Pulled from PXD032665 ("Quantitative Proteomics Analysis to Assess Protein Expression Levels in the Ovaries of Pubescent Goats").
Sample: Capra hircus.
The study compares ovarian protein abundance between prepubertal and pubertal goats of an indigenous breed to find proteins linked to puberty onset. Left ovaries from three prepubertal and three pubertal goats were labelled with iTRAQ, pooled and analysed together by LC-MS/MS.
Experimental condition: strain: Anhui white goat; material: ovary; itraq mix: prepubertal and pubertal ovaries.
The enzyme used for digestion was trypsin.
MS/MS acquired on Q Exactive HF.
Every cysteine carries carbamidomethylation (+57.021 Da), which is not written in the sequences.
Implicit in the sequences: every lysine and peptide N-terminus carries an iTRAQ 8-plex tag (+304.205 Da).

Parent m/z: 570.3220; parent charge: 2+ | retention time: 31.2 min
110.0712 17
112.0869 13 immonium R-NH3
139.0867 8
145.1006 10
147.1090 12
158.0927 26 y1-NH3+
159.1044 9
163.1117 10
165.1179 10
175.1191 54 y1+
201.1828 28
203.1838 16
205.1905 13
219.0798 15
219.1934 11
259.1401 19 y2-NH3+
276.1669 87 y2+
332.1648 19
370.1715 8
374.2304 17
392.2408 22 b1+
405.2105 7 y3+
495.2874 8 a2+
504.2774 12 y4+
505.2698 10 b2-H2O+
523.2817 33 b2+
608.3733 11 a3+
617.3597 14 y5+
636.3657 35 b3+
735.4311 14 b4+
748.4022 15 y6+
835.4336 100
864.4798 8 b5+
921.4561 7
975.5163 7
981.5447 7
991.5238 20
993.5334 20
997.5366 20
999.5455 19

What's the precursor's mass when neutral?
The expression (m/z − 1.00728) × 2 evaluates to 1138.629 Da.

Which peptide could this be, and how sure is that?
SMLVETR, very strong

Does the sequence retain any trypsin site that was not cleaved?
There are none.

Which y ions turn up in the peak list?
y1, y2, y3, y4, y5 and y6.

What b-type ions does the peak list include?
b1, b2, b3, b4 and b5.

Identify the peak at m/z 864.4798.
m/z 864.4798 = b5+; the first 5 residues (SMLVE), charge 1+.